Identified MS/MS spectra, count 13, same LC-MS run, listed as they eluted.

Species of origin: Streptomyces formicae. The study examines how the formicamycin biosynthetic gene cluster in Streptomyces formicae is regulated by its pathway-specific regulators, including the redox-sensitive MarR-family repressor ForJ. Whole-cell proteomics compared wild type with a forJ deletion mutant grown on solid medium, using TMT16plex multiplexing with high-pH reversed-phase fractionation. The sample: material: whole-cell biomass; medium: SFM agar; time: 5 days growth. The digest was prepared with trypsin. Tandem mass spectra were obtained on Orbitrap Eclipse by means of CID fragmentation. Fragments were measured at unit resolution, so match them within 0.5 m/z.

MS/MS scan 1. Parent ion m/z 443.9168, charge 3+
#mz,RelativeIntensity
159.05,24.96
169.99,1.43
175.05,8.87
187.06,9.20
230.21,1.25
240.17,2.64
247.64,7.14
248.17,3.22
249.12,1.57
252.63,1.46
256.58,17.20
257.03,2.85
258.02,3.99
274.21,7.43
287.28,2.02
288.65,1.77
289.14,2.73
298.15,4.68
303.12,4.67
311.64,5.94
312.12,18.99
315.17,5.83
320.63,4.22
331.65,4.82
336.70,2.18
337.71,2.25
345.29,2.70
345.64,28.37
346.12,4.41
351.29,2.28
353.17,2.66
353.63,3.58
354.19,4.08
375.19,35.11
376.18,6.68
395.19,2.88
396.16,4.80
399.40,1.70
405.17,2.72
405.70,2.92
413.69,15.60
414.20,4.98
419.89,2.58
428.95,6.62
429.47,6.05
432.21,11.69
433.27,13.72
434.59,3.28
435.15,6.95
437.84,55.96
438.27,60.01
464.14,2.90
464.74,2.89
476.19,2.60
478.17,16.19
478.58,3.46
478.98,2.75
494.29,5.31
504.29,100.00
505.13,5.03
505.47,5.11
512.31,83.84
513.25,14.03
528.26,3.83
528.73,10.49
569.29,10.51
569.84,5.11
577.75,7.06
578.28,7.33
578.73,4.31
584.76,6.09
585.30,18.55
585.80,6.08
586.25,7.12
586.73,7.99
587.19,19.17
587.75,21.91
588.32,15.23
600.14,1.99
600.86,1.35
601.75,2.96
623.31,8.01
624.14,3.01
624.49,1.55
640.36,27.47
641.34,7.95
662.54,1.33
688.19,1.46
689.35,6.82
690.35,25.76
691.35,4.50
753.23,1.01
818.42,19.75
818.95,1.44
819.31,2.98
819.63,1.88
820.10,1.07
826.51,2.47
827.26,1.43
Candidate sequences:
1. (+304.21)-GAAWQHTVR: secure
Assigned peaks:
175.05 → y1
274.21 → y2
375.19 → y3
512.31 → y4
256.58 → y4++
640.36 → y5
320.63 → y5++
826.51 → y6
413.69 → y6++
433.27 → b2
504.29 → b3
690.35 → b4
345.64 → b4++
818.42 → b5
478.17 → b6++
528.73 → b7++
623.31 → y5-NH3
569.29 → b8-H2O++
312.12 → y5-NH3++ or y5-H2O++
438.27 → precursor-H2O+++
159.05 → Imm-W
376.18 → y3 13C
505.13 → b3 13C
513.25 → y4 13C
624.14 → y5-NH3 13C
641.34 → y5 13C
691.35 → b4 13C

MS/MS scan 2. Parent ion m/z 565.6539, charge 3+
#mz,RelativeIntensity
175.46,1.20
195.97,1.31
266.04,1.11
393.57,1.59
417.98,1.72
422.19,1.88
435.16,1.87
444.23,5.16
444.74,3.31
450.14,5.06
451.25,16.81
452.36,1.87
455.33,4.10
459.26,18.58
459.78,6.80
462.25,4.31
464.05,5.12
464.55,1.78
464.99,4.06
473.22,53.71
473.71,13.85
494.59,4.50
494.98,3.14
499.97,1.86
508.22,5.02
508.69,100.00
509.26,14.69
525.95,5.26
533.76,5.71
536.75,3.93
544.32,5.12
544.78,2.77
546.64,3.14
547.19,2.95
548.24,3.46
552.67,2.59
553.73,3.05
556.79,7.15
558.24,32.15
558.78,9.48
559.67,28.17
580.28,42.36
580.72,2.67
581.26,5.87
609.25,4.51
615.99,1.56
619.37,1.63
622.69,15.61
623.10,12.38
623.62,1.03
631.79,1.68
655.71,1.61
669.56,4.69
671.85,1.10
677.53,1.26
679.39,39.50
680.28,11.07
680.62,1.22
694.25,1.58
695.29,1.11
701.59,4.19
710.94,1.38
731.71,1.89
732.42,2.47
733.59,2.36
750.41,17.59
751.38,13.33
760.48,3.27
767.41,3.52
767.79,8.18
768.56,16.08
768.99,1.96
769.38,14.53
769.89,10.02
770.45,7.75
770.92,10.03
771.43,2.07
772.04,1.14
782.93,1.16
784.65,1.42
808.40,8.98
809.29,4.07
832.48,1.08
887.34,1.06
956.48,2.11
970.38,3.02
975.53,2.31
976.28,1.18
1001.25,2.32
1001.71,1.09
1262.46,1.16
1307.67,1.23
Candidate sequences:
1. (+304.21)-NQFGGHAVEK(+304.21): secure
Assigned peaks:
451.25 → y1
580.28 → y2
679.39 → y3
750.41 → y4
444.23 → y5++
547.19 → b2
808.40 → b5
473.71 → b6++
508.69 → b7++
558.24 → b8++
622.69 → b9++
732.42 → y4-H2O
559.67 → precursor-H2O+++
452.36 → y1 13C
680.28 → y3 13C
809.29 → b5 13C

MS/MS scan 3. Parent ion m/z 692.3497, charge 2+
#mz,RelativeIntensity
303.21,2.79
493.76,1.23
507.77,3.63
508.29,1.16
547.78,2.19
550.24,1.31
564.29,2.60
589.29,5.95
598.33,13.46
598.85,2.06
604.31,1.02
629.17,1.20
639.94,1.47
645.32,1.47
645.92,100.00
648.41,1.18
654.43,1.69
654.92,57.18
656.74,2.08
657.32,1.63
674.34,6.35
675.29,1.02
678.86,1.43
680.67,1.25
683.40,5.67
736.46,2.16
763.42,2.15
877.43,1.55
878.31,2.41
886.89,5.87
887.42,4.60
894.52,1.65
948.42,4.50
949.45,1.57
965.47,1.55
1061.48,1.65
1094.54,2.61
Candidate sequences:
1. (+304.21)-DSSQTAAETLG: probable
Assigned peaks:
1094.54 → b8
598.33 → b9++
948.42 → b7-NH3
683.40 → precursor-H2O++
949.45 → b7-NH3 13C

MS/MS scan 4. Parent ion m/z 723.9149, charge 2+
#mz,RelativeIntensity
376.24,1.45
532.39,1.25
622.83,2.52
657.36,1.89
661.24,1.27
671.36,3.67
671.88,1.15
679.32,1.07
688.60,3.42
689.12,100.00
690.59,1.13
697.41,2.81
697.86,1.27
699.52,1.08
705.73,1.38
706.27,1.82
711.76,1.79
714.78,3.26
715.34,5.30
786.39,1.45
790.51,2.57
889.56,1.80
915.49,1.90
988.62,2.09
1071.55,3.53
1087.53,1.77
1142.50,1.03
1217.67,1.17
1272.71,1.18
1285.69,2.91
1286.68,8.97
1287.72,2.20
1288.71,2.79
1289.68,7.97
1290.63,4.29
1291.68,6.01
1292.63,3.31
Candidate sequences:
1. (+304.21)-AGVEEVVVANR: probable
Assigned peaks:
1071.55 → y10
790.51 → b5
988.62 → b7
1272.71 → b10
714.78 → precursor-H2O++

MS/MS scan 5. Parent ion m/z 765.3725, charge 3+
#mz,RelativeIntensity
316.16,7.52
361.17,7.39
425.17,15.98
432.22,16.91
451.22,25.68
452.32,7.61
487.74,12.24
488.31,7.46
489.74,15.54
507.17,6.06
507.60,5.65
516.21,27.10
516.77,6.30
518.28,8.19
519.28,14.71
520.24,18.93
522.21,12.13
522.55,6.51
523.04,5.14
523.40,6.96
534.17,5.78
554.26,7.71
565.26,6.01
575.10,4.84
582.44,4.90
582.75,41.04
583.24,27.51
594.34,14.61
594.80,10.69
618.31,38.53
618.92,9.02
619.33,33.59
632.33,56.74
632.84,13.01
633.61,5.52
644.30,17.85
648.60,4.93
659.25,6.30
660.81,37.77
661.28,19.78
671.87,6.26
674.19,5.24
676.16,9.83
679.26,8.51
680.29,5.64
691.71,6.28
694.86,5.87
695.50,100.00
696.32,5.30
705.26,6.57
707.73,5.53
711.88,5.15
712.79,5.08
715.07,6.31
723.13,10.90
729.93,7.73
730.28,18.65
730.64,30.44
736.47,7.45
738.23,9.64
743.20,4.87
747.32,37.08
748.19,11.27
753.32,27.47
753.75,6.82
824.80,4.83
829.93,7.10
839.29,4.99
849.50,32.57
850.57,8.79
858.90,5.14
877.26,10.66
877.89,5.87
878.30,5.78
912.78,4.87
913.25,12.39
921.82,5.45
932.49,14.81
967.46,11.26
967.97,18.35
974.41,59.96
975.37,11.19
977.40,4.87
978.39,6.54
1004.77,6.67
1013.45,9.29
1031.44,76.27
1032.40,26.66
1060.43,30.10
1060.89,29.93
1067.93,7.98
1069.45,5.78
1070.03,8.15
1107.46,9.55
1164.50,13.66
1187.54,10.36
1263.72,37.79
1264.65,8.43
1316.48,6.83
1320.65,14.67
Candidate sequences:
1. (+304.21)-AM(+15.99)GVGIEEGVGPDGSGEAWR: secure
Assigned peaks:
361.17 → y2
432.22 → y3
618.31 → y5
705.26 → y6
974.41 → y9
487.74 → y9++
1031.44 → y10
516.21 → y10++
1187.54 → y12
594.34 → y12++
679.26 → b4
736.47 → b5
849.50 → b6
1107.46 → b8
1164.50 → b9
582.75 → b9++
1263.72 → b10
632.33 → b10++
1320.65 → b11
660.81 → b11++
967.46 → b18++
1060.43 → b19++
1013.45 → y10-H2O
829.93 → b15-H2O++
850.57 → b6 13C
975.37 → y9 13C
1032.40 → y10 13C
1264.65 → b10 13C

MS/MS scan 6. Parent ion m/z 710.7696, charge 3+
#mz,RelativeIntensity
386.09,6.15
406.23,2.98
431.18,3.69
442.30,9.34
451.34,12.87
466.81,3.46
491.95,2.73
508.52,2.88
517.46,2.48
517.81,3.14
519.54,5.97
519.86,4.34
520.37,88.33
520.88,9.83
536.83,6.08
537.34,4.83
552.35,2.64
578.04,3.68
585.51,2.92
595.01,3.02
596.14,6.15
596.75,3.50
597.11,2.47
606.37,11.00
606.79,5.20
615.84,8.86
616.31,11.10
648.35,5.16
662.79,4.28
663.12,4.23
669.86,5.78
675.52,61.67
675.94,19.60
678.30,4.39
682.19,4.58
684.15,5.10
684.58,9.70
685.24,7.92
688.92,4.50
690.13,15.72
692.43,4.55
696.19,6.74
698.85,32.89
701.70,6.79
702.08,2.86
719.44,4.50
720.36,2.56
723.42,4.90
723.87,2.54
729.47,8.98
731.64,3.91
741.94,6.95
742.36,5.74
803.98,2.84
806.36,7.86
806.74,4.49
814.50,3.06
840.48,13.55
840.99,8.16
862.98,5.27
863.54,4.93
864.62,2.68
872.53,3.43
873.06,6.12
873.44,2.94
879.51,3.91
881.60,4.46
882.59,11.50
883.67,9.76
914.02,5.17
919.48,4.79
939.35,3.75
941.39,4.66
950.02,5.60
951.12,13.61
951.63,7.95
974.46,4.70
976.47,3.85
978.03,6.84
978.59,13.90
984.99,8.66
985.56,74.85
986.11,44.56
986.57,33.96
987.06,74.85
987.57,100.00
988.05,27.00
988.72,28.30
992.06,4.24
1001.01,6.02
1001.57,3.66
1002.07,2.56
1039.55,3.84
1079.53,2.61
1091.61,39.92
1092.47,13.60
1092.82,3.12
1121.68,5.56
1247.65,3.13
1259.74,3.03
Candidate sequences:
1. (+304.21)-TIEASLGDGVK(+304.21)K(+304.21): secure
Assigned peaks:
451.34 → y1
520.37 → y4++
606.37 → y6++
406.23 → b1
648.35 → b3
719.44 → b4
919.48 → b6
1091.61 → b8
1247.65 → b10
840.48 → b11++
442.30 → y2++ or y7+++
720.36 → b4 13C
1092.47 → b8 13C

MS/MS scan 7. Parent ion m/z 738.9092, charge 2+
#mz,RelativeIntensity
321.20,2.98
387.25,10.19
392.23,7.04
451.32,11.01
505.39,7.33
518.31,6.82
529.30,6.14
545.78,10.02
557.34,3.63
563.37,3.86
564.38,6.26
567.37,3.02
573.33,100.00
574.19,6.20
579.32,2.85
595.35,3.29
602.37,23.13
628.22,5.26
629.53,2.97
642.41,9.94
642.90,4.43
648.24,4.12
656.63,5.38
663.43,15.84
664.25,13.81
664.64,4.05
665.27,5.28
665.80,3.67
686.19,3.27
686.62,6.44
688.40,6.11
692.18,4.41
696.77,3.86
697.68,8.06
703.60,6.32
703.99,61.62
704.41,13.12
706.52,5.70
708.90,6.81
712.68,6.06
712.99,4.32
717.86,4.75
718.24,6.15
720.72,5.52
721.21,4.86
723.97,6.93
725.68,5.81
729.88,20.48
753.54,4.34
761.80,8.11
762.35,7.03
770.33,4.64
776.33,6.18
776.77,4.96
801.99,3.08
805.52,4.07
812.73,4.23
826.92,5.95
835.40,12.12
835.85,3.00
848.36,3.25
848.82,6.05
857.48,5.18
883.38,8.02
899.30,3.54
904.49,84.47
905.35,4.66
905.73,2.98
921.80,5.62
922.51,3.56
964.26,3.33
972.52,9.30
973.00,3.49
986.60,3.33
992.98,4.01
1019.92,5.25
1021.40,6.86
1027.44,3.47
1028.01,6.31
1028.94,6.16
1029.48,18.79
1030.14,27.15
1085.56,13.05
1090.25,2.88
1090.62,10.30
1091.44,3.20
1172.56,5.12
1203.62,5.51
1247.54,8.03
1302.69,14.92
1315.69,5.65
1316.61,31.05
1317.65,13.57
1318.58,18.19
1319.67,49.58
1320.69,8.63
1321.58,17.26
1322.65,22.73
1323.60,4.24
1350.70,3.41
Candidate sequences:
1. (+304.21)-SLHFDGELVR: secure
Assigned peaks:
387.25 → y3
573.33 → y5
688.40 → y6
835.40 → y7
972.52 → y8
1085.56 → y9
392.23 → b1
505.39 → b2
642.41 → b3
904.49 → b5
1090.62 → b7
545.78 → b7++
1203.62 → b8
602.37 → b8++
1302.69 → b9
729.88 → precursor-H2O++
574.19 → y5 13C
905.35 → b5 13C
1091.44 → b7 13C

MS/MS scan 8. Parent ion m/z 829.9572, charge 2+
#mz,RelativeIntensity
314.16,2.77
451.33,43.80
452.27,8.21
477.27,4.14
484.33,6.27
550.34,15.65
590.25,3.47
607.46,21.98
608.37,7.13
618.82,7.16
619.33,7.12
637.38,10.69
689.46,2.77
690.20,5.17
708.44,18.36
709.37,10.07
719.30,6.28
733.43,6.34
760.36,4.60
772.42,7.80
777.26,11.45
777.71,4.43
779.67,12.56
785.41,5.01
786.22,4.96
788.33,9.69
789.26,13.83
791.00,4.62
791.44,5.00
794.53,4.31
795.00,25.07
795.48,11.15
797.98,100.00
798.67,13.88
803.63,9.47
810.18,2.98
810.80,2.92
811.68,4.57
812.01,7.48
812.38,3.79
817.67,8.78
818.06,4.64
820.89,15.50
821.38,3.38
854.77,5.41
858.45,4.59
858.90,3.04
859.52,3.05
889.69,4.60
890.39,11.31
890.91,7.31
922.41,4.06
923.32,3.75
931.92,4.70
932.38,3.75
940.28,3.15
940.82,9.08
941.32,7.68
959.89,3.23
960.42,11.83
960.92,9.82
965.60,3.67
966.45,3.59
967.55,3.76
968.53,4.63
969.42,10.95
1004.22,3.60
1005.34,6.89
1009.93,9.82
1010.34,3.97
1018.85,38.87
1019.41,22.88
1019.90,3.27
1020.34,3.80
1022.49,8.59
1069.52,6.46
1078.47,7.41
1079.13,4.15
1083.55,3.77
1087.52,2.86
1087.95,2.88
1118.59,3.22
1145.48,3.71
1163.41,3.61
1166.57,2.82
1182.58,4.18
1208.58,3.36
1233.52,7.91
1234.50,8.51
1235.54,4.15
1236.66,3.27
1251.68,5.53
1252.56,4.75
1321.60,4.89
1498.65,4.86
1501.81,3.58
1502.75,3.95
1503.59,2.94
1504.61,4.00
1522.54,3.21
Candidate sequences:
1. (+304.21)-GDLM(+15.99)WVGEK(+304.21): probable
Assigned peaks:
451.33 → y1
637.38 → y3
922.41 → y5
1069.52 → y6
1182.58 → y7
477.27 → b2
590.25 → b3
1022.49 → b6
1208.58 → b8
619.33 → y3-H2O
820.89 → precursor-H2O++
452.27 → y1 13C

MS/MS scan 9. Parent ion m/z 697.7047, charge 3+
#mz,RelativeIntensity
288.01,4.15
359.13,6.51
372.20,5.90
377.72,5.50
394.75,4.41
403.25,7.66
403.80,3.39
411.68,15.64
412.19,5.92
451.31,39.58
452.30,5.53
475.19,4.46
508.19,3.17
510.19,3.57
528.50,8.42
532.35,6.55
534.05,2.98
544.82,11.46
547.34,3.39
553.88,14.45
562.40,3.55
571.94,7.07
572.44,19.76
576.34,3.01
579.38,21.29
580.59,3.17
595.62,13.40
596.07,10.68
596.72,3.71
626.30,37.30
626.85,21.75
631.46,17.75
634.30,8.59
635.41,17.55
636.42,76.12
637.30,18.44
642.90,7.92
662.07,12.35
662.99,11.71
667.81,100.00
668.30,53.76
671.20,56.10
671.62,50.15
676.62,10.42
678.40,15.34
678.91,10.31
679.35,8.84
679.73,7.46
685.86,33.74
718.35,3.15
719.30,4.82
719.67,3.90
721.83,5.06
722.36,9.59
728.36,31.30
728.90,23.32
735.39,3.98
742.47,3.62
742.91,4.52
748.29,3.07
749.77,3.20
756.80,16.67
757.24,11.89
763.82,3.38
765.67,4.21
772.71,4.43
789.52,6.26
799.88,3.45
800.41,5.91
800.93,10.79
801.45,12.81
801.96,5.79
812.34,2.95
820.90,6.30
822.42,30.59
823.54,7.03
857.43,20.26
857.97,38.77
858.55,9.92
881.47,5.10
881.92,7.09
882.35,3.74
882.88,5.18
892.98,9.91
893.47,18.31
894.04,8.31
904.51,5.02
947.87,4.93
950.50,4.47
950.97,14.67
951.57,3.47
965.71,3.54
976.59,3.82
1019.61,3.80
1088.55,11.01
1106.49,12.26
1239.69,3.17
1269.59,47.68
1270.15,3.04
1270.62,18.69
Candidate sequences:
1. (+304.21)-GLGVSADDSYWGQK(+304.21): secure
Assigned peaks:
451.31 → y1
579.38 → y2
636.42 → y3
822.42 → y4
411.68 → y4++
532.35 → b3
631.46 → b4
718.35 → b5
789.52 → b6
904.51 → b7
1019.61 → b8
1106.49 → b9
553.88 → b9++
1269.59 → b10
635.41 → b10++
728.36 → b11++
756.80 → b12++
820.90 → b13++
562.40 → y2-NH3
678.40 → y9-H2O++
1088.55 → b9-H2O
544.82 → b9-H2O++
626.30 → b10-H2O++
452.30 → y1 13C
637.30 → y3 13C
823.54 → y4 13C

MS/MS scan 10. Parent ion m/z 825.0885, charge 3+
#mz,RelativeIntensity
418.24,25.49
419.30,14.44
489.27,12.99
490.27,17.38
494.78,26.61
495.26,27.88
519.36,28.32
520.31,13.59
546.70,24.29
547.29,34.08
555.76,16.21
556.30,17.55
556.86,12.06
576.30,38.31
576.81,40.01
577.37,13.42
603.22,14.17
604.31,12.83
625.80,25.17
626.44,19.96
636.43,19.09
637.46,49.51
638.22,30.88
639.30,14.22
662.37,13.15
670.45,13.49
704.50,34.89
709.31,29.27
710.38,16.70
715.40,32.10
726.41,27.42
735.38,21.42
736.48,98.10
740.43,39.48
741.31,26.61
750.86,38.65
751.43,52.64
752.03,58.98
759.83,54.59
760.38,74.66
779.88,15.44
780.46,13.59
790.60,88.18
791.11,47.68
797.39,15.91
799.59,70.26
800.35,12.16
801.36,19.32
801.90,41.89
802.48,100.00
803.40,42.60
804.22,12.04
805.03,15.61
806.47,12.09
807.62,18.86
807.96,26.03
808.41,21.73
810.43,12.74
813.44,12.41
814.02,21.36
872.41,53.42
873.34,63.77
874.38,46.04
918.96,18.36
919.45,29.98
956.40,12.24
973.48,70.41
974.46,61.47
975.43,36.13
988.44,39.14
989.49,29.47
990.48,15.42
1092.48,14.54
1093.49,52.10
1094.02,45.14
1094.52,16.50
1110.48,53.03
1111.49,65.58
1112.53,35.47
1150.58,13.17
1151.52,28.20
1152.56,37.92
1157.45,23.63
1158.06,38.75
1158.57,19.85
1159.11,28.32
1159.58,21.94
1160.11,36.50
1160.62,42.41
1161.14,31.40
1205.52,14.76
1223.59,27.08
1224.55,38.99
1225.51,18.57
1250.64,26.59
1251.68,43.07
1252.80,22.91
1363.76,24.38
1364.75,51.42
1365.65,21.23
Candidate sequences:
1. (+304.21)-TLPGEWYVIHTYAGYENR: secure
Assigned peaks:
418.24 → y3
709.31 → y6
872.41 → y7
973.48 → y8
1110.48 → y9
555.76 → y9++
1223.59 → y10
519.36 → b2
802.48 → b5
988.44 → b6
1151.52 → b7
1250.64 → b8
1363.76 → b9
750.86 → b10++
801.90 → b11++
956.40 → y8-NH3
710.38 → y6 13C
803.40 → b5 13C
989.49 → b6 13C

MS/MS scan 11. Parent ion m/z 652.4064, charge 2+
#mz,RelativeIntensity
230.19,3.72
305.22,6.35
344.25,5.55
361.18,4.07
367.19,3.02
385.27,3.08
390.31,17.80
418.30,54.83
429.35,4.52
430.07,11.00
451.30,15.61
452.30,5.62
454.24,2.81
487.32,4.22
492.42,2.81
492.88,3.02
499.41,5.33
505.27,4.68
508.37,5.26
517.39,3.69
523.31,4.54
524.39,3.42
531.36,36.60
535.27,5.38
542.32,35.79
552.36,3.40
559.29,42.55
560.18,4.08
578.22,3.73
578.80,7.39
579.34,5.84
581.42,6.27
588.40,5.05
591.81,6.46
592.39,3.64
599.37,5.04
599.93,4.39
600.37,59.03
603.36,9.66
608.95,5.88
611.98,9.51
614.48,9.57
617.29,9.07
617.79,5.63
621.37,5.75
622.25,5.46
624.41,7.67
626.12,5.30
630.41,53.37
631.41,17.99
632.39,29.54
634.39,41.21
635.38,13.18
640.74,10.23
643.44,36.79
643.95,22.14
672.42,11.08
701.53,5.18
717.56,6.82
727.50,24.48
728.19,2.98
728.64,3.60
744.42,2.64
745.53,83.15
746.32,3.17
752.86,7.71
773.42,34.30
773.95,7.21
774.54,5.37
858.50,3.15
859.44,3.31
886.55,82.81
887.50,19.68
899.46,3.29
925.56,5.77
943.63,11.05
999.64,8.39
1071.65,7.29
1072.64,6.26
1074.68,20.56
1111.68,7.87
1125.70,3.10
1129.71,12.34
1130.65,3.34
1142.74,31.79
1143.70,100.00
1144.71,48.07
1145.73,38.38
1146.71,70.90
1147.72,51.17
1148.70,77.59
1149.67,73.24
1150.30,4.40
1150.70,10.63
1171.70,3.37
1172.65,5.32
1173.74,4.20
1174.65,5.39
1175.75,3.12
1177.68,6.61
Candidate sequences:
1. (+304.21)-LLTIPTWR: secure
Assigned peaks:
361.18 → y2
559.29 → y4
672.42 → y5
773.42 → y6
886.55 → y7
418.30 → b1
531.36 → b2
632.39 → b3
745.53 → b4
943.63 → b6
1129.71 → b7
344.25 → y2-NH3
614.48 → b3-H2O
727.50 → b4-H2O
925.56 → b6-H2O
1111.68 → b7-H2O
390.31 → a1
643.44 → precursor-H2O++
560.18 → y4 13C
887.50 → y7 13C
1130.65 → b7 13C

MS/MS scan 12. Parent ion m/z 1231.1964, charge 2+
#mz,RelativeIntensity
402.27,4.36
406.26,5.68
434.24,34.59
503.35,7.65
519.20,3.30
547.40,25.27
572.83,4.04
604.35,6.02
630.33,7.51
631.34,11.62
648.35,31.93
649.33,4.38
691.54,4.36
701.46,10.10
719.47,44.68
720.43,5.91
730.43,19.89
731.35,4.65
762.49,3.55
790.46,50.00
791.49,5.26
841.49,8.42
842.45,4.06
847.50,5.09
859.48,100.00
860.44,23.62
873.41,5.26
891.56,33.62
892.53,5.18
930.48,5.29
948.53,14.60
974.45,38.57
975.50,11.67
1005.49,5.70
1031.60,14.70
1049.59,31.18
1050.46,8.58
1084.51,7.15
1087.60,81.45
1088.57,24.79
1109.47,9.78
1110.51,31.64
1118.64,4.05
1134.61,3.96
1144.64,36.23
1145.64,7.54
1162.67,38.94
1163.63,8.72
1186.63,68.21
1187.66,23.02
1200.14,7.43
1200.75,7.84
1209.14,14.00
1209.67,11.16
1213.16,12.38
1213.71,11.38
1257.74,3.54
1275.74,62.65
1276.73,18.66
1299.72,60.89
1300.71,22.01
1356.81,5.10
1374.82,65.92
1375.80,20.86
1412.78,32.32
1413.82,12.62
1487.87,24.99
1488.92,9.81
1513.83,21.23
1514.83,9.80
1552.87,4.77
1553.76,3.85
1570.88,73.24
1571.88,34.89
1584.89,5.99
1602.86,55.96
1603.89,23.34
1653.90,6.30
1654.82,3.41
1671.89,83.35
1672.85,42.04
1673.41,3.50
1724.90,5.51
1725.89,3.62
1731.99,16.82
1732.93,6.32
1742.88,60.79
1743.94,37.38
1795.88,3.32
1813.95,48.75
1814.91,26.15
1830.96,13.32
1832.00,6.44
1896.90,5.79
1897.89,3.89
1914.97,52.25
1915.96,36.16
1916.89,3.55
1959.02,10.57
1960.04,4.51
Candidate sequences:
1. (+304.21)-EITAATGTLLVLDEVQTGIGR: secure
Assigned peaks:
402.27 → y4
503.35 → y5
631.34 → y6
730.43 → y7
859.48 → y8
974.45 → y9
1087.60 → y10
1186.63 → y11
1299.72 → y12
1412.78 → y13
1513.83 → y14
1570.88 → y15
1671.89 → y16
1742.88 → y17
1813.95 → y18
1914.97 → y19
434.24 → b1
547.40 → b2
648.35 → b3
719.47 → b4
790.46 → b5
891.56 → b6
948.53 → b7
1049.59 → b8
1162.67 → b9
1275.74 → b10
1374.82 → b11
1487.87 → b12
1602.86 → b13
1731.99 → b14
1830.96 → b15
1959.02 → b16
841.49 → y8-H2O
1552.87 → y15-H2O
1653.90 → y16-H2O
1724.90 → y17-H2O
630.33 → b3-H2O
701.46 → b4-H2O
873.41 → b6-H2O
930.48 → b7-H2O
1031.60 → b8-H2O
1144.64 → b9-H2O
1257.74 → b10-H2O
1356.81 → b11-H2O
1584.89 → b13-H2O
406.26 → a1
519.20 → a2
691.54 → a4
762.49 → a5
1134.61 → a9
649.33 → b3 13C
720.43 → b4 13C
731.35 → y7 13C
791.49 → b5 13C
860.44 → y8 13C
892.53 → b6 13C
975.50 → y9 13C
1050.46 → b8 13C
1088.57 → y10 13C
1163.63 → b9 13C
1187.66 → y11 13C
1276.73 → b10 13C
1300.71 → y12 13C
1375.80 → b11 13C
1413.82 → y13 13C
1488.92 → b12 13C
1514.83 → y14 13C
1571.88 → y15 13C
1603.89 → b13 13C
1672.85 → y16 13C
1732.93 → b14 13C
1743.94 → y17 13C
1814.91 → y18 13C
1832.00 → b15 13C
1915.96 → y19 13C
1960.04 → b16 13C

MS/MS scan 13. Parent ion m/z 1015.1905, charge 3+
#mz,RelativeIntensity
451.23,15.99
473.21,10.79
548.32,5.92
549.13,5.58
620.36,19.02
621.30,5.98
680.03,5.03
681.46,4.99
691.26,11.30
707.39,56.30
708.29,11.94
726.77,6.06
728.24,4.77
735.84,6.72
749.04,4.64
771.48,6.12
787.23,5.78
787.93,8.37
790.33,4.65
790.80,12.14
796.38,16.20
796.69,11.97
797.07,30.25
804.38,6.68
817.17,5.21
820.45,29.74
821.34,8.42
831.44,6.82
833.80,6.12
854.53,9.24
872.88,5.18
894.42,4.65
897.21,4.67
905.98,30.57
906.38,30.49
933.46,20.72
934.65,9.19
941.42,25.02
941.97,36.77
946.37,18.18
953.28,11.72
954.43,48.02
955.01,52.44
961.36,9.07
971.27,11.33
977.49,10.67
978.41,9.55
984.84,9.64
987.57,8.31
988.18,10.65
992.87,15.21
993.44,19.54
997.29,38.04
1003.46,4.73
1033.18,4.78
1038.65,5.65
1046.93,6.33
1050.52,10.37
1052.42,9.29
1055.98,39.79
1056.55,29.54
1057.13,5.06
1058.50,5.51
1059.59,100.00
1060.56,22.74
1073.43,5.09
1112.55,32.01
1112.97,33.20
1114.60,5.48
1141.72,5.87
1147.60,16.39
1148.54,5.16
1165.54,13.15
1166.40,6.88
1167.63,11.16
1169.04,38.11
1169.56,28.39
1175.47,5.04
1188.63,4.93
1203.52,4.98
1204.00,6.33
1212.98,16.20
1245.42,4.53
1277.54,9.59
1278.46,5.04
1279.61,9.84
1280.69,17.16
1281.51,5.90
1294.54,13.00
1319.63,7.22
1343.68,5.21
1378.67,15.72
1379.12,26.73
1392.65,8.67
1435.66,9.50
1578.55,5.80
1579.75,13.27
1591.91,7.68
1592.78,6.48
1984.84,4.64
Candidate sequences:
1. (+304.21)-VGDLQELPYEDGEFDVLLSFNALR: probable
Assigned peaks:
473.21 → y4
620.36 → y5
707.39 → y6
820.45 → y7
933.46 → y8
1147.60 → y10
1984.84 → y17
993.44 → y17++
946.37 → b6
1059.59 → b7
1319.63 → b9
1055.98 → b16++
1112.97 → b17++
1169.04 → b18++
1212.98 → b19++
1379.12 → b22++
1435.66 → b23++
548.32 → a3
621.30 → y5 13C
708.29 → y6 13C
821.34 → y7 13C
934.65 → y8 13C
1060.56 → b7 13C
1148.54 → y10 13C